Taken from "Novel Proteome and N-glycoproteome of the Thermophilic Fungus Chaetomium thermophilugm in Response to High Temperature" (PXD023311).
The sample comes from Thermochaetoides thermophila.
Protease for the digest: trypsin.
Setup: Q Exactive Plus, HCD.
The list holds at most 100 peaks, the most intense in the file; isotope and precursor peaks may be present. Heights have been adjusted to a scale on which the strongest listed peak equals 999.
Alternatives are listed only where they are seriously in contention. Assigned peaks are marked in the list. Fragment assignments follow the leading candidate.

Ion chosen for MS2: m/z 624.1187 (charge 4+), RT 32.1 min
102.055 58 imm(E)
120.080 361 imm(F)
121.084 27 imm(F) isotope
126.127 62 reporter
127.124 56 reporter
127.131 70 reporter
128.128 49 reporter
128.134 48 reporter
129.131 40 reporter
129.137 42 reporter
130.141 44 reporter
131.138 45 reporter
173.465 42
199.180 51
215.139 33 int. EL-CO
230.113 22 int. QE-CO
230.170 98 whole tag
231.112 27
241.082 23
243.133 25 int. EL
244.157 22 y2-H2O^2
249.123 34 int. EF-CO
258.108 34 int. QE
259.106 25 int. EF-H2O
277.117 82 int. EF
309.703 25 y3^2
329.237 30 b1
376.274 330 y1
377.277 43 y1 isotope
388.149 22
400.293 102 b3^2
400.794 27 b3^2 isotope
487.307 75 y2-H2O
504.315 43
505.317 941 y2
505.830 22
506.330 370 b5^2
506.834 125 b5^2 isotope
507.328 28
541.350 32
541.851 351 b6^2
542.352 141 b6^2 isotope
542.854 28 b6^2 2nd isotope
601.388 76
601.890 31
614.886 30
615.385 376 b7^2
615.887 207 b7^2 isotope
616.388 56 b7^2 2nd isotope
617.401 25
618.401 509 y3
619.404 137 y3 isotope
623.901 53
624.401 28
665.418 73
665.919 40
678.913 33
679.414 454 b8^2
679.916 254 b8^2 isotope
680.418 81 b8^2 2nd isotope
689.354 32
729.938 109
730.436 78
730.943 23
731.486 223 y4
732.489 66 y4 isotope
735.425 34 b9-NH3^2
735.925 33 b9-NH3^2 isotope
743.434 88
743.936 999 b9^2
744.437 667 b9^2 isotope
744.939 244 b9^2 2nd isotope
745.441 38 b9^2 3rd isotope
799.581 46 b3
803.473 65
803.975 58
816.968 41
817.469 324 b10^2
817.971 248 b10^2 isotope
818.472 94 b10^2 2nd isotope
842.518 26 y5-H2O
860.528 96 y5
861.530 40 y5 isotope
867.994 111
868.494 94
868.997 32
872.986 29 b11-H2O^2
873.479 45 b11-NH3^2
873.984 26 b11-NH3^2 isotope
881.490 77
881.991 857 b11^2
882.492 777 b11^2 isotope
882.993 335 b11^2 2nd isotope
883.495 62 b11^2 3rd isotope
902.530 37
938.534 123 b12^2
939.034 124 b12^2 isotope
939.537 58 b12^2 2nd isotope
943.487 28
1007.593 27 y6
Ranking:
1) (tmt)-VLK(tmt)PDAFQEFELIEK(tmt) 0.99
Theoretical neutral mass: 2492.4499 Da
Mass error: -1.7 ppm
Intensity explained: 88%
Protein's organism: Chaetomium thermophilum
Precursor neutral mass: 2492.446 Da